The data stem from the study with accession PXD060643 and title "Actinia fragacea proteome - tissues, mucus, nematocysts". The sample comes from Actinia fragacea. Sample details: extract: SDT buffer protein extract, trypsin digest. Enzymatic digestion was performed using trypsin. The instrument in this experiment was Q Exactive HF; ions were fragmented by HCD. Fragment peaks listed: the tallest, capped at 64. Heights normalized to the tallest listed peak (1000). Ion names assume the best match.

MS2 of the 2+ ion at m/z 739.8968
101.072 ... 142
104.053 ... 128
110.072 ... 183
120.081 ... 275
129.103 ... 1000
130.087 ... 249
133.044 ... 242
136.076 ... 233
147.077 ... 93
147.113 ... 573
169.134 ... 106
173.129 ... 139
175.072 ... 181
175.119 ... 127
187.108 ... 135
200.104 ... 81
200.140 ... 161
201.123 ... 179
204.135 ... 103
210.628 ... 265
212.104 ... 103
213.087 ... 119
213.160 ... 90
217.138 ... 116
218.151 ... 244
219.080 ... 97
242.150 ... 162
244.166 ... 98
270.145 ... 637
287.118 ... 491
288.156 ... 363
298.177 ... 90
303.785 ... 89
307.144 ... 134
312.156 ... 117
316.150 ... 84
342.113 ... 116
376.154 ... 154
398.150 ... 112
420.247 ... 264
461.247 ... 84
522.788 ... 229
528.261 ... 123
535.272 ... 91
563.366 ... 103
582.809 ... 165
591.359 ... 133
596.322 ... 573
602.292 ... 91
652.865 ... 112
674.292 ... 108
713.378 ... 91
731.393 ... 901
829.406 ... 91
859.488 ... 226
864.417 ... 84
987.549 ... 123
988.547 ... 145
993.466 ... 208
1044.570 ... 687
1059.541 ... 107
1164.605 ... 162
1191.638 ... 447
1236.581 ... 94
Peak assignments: 147.113 y1 +K | 218.151 y2 +A | 420.247 y4 +TT | 535.272 y5 +D | 731.393 y7 +PV | 859.488 y8 +K | 987.549 y10 +GA | 1044.570 y11 +G | 522.788 y11^2 | 1191.638 y12 +F | 596.322 y12^2 | 652.865 y13^2 +I | 175.072 b2 +SS | 288.156 b3 +I | 1059.541 b11 | 129.103 y1-18 | 130.087 y1-17 | 200.140 y2-18 | 201.123 y2-17 | 713.378 y7-18 | 270.145 b3-18 | 602.292 b7-18 | 147.077 a2 | 312.156 internal-PVD | 316.150 internal-VDT | 120.081 Imm-F | 988.547 y10 M+1
Suggested sequence: SSIFGGAKPVDTTAK
ID confidence: near certain
Modified residues: none | Formula: C65H107N17O22 | Theoretical neutral mass: 1477.7777 Da | Protein match: Eukaryotic translation initiation factor 4B-like isoform X1 (LOC116299322, A0A6P8I5I8) | Protein positions: 523-537 | Measured neutral mass: 1477.779 Da | Residues whose order the peaks leave open: G6-A7, P9-V10